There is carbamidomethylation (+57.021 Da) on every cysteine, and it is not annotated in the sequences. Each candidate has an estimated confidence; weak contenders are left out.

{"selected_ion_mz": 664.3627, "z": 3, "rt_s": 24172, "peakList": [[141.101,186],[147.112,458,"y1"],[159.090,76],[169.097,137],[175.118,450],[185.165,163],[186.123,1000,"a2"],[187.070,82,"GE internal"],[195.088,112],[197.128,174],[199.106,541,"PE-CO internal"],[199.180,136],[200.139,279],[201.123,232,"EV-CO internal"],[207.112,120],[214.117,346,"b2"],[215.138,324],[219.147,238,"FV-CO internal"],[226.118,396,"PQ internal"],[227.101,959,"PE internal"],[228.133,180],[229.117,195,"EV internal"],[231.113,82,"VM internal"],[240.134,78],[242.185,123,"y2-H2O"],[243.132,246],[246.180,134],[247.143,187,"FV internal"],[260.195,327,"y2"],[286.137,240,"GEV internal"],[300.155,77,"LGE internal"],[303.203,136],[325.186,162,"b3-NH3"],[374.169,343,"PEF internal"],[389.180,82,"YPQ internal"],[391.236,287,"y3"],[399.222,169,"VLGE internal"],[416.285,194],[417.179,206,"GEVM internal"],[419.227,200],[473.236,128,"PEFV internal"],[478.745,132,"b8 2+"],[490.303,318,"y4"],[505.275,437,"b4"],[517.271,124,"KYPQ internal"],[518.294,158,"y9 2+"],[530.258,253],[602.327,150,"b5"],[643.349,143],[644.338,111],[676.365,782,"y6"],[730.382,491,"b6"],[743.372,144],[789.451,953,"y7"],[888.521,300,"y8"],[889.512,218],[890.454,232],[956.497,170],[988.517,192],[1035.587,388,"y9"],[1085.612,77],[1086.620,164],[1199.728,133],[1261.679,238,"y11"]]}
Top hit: NVKYPQPEFVLGEVMIK
How sure: 99%
Could also be: n/a
PTMs: none
Theoretical neutral mass: 1990.0598 Da
Error: +3.3 ppm
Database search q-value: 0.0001
Protein: Endophilin-A (TRIADDRAFT_22026, B3RRQ8)
Precursor neutral mass: 1990.066 Da

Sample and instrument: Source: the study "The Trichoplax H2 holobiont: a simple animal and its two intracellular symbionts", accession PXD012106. The sample is from Trichoplax sp. H2. Conditions of this sample: material: whole animals. enzyme=trypsin. MS2 spectra: HCD, acquired on Q Exactive.